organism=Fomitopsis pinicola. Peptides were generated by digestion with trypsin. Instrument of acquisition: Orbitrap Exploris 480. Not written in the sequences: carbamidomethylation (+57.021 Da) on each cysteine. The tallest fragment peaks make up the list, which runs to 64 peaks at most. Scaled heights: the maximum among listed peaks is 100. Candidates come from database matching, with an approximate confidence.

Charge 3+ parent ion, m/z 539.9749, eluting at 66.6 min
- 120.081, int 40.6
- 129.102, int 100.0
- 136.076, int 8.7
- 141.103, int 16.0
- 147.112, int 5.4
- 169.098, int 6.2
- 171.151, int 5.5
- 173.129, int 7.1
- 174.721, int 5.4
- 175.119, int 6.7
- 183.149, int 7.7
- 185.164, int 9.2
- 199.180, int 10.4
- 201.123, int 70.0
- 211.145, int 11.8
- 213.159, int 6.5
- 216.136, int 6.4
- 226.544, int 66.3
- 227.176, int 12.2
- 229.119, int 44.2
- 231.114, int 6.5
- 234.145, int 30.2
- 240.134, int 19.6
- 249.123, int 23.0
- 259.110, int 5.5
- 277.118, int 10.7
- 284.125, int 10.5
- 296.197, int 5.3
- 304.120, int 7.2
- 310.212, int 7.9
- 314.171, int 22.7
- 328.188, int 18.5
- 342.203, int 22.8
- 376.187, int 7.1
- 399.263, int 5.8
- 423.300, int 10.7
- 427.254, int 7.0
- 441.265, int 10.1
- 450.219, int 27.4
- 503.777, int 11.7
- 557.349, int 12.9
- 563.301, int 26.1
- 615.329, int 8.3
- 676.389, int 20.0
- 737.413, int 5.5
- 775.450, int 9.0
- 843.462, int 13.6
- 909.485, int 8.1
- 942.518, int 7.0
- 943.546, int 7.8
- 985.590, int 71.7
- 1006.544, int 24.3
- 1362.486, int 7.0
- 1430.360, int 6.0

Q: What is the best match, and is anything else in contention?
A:
  VEFEKPLVLLSESK	0.99

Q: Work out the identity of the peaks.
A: 147.112 y1 | 234.145 y2 | 450.219 y4 | 563.301 y5 | 676.389 y6 | 775.450 y7 | 985.590 y9 | 557.349 y10++ | 229.119 b2 | 376.187 b3 | 843.462 b7 | 942.518 b8 | 129.102 y1-H2O | 216.136 y2-H2O | 201.123 a2 | 183.149 internal PL-CO | 185.164 internal LV-CO | 199.180 internal LL-CO | 211.145 internal PL | 213.159 internal LV | 227.176 internal LL | 249.123 internal EF-CO | 259.110 internal EF-H2O | 277.118 internal EF | 310.212 internal PLV | 120.081 imm(F)